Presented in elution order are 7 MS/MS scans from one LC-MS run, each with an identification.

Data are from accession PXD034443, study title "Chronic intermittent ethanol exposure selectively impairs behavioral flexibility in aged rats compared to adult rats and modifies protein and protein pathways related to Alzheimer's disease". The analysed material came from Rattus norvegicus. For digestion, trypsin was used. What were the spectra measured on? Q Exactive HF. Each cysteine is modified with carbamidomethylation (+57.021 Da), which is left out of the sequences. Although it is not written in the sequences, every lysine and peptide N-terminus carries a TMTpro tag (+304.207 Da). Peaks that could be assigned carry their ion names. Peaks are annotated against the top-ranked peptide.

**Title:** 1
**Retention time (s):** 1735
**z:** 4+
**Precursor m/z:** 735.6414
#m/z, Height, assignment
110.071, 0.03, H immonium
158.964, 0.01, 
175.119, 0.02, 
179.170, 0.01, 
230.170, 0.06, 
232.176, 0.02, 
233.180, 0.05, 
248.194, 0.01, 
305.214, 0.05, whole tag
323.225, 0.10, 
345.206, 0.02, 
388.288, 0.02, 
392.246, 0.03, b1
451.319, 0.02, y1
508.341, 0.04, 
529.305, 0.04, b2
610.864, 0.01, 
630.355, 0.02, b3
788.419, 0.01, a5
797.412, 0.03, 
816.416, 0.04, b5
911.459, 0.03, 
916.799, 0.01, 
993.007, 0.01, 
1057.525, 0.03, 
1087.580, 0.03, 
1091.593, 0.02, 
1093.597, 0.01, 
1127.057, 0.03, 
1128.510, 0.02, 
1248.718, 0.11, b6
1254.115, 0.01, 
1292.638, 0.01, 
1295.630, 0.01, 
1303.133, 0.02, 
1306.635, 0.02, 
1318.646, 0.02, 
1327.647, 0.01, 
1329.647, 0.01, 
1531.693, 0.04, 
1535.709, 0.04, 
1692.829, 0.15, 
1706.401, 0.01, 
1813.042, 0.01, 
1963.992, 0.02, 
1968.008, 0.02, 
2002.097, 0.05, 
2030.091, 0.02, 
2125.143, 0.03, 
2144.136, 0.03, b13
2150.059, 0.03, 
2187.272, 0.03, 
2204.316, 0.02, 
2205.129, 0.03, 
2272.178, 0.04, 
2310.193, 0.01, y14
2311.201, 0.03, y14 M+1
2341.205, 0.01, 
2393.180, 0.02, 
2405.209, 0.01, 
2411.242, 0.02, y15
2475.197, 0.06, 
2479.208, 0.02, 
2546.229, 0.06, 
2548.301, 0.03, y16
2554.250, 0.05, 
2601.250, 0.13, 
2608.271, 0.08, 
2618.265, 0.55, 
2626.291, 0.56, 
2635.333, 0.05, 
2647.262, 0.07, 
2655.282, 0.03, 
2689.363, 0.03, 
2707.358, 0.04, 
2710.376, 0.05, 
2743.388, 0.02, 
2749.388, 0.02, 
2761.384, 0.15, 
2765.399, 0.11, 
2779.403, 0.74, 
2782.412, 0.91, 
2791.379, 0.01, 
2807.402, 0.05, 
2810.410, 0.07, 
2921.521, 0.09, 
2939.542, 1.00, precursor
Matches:
1. SHTGEKPYLCQHPGCQK: high, 90%
Precursor error: +0.0 ppm
Backbone bonds with an ion: 7 of 16
Order taken from the database: G4-E5, P7-P13, G14-Q16

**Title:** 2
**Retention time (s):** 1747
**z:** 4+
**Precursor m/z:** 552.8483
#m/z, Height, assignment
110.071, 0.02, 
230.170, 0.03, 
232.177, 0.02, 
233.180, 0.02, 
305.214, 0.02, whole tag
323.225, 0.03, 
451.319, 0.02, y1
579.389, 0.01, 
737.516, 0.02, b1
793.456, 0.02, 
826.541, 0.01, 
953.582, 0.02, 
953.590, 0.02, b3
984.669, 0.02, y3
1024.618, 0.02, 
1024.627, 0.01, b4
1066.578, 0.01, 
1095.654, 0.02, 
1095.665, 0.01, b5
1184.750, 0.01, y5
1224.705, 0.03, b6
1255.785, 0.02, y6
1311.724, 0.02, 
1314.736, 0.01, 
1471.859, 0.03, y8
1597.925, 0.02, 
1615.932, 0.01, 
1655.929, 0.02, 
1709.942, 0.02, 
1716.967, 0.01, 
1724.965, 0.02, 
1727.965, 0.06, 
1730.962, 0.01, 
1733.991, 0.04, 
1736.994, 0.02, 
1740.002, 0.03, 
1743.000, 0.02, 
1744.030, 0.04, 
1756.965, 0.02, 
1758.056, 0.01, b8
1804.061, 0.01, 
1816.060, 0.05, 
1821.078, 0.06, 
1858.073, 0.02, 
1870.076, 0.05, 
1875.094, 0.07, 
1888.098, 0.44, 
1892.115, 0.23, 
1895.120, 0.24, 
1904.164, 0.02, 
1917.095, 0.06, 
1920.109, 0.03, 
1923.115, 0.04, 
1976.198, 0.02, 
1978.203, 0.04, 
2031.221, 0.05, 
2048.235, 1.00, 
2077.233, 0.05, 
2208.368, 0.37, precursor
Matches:
1. KSEAAETKK: high, 90%
Precursor error: +0.4 ppm
Backbone bonds with an ion: 6 of 8
Order taken from the database: S2-E3, T7-K8

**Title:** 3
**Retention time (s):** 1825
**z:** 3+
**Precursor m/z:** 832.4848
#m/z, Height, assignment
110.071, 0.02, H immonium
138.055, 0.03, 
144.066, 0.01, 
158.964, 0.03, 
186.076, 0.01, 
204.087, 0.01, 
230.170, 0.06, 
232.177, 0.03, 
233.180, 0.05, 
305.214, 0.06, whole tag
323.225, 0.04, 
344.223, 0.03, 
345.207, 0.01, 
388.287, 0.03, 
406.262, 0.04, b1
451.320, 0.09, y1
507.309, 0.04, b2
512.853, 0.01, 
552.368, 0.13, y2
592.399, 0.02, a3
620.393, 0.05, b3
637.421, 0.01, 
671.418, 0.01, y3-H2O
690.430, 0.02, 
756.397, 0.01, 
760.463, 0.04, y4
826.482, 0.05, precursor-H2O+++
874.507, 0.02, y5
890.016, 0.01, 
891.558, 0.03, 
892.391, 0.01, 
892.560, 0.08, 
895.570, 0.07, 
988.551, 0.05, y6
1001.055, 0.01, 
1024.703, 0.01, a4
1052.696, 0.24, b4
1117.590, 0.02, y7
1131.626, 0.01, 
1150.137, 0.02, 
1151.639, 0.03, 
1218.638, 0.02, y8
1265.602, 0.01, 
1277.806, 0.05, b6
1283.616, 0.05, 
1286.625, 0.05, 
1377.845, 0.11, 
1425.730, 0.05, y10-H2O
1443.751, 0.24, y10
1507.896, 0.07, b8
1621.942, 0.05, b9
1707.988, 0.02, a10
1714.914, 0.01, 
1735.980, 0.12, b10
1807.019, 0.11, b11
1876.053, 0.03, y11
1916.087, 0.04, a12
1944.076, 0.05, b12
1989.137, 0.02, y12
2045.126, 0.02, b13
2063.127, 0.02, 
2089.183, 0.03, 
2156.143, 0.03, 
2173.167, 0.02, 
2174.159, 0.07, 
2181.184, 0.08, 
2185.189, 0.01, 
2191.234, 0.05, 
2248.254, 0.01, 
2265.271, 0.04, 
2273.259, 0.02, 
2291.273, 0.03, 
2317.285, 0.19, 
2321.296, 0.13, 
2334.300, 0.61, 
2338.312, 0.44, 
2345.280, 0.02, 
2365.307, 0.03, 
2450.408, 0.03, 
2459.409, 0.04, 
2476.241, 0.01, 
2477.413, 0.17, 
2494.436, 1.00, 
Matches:
1. TTIKPQTENNAHTK: very high, 99%
Precursor error: +0.0 ppm
Backbone bonds with an ion: 12 of 13
Order taken from the database: P5-Q6

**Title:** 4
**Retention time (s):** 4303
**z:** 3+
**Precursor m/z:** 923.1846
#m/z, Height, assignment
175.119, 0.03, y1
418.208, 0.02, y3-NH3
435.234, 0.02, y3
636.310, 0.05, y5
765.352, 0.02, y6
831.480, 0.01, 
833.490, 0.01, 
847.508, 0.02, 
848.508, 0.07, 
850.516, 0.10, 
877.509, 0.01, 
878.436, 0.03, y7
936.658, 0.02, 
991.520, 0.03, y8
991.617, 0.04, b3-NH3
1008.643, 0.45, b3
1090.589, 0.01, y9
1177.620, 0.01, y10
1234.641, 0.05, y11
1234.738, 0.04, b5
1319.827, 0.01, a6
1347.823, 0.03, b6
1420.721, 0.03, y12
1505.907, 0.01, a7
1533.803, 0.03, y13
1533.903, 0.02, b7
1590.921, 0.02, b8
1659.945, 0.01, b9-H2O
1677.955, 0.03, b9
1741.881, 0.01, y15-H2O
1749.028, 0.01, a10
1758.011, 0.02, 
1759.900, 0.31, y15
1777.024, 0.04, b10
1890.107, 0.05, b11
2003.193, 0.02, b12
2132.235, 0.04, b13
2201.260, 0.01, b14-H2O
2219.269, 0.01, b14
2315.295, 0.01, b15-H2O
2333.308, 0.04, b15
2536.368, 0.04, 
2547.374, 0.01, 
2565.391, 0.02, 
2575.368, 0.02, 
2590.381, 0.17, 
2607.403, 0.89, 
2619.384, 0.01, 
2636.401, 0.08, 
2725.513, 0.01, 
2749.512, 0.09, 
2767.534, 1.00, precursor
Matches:
1. RKDPELWGSVLLESNPYR: very high, 99%
Precursor error: +0.2 ppm
Backbone bonds with an ion: 13 of 17
Order taken from the database: R1-D3, P4-E5, P16-Y17

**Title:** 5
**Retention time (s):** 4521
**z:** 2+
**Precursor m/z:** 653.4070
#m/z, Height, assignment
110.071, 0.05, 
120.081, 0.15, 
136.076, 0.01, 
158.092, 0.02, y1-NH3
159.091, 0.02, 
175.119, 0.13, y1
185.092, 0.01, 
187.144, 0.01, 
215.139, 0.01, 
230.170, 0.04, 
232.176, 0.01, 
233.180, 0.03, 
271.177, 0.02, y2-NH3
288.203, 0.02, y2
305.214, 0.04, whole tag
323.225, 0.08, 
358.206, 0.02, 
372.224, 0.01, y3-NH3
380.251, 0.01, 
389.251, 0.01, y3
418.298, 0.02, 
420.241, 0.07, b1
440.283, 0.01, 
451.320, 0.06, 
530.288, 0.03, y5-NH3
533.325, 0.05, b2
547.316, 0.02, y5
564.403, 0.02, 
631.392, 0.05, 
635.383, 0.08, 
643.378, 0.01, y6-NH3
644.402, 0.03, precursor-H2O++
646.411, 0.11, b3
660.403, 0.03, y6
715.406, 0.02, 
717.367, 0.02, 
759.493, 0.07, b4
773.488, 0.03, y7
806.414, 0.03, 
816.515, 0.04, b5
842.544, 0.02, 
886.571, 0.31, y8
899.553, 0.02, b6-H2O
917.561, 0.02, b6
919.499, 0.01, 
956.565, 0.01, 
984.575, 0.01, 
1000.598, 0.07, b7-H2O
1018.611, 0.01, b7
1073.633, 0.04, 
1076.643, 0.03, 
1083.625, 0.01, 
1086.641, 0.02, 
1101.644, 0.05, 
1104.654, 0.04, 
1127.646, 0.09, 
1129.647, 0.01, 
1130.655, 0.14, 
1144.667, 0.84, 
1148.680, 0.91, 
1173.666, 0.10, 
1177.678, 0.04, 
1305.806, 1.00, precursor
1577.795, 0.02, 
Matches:
1. DLLLGTTLR: very high, 99%
Precursor error: +0.5 ppm
Backbone bonds with an ion: 8 of 8
Order taken from the database: none

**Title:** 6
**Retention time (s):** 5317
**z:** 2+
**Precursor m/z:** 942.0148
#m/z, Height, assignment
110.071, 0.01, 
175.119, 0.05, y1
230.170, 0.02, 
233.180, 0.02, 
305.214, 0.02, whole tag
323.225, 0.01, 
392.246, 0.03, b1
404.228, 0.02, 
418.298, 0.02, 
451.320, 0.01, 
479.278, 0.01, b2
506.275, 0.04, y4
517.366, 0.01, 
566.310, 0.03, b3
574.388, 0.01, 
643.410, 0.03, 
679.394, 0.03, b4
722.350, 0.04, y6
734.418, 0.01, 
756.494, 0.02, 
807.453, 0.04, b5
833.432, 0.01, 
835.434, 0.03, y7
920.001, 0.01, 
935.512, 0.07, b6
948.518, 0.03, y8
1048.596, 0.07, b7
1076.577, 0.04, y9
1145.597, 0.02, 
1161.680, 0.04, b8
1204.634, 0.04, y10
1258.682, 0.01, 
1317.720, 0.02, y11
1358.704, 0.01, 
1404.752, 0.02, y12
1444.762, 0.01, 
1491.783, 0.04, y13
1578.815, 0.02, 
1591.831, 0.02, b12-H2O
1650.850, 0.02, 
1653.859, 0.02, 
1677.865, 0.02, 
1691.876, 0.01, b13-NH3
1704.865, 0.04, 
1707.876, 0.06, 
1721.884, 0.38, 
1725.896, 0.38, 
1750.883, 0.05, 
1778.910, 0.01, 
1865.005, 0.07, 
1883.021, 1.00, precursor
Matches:
1. SSSLQQLISETMVR: very high, 99%
Precursor error: -0.2 ppm
Backbone bonds with an ion: 10 of 13
Order taken from the database: S9-E10, T11-V13

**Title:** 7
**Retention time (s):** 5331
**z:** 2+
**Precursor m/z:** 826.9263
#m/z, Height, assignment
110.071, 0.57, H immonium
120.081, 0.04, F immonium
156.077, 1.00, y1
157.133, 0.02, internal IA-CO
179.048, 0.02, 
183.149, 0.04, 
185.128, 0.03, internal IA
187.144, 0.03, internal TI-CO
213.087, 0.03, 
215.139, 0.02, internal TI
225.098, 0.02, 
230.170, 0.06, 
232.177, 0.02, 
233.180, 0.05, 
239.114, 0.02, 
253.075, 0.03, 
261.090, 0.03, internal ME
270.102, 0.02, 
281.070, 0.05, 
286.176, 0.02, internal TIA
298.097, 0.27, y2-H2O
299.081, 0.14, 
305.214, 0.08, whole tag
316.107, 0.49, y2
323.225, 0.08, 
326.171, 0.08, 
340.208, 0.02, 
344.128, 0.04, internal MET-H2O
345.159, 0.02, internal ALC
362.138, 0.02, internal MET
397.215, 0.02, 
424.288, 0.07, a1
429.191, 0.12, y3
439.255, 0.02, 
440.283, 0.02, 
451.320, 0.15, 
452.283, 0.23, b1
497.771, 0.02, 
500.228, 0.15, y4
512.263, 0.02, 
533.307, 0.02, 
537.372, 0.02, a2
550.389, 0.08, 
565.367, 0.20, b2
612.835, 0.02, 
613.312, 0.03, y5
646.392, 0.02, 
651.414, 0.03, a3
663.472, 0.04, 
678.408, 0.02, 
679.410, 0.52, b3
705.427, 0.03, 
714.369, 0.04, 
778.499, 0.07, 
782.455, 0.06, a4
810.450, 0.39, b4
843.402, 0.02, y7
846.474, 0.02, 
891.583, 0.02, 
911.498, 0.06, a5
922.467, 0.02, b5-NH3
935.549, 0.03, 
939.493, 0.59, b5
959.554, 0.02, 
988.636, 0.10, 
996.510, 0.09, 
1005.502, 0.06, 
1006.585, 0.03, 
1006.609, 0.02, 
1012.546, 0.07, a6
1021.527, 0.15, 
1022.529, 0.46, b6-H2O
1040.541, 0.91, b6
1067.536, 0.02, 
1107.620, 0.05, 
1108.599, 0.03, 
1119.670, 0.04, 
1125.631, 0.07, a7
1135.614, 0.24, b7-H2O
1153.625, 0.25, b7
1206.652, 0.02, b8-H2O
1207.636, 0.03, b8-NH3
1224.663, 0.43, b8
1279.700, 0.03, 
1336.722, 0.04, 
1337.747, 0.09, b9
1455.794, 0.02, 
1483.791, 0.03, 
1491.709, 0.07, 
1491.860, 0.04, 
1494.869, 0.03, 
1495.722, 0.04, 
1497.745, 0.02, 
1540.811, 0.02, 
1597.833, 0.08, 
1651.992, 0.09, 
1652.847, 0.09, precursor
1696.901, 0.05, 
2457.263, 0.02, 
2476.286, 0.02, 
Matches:
1. FLNMETIALCH: very high, 99%
Precursor error: -0.4 ppm
Backbone bonds with an ion: 10 of 10
Order taken from the database: none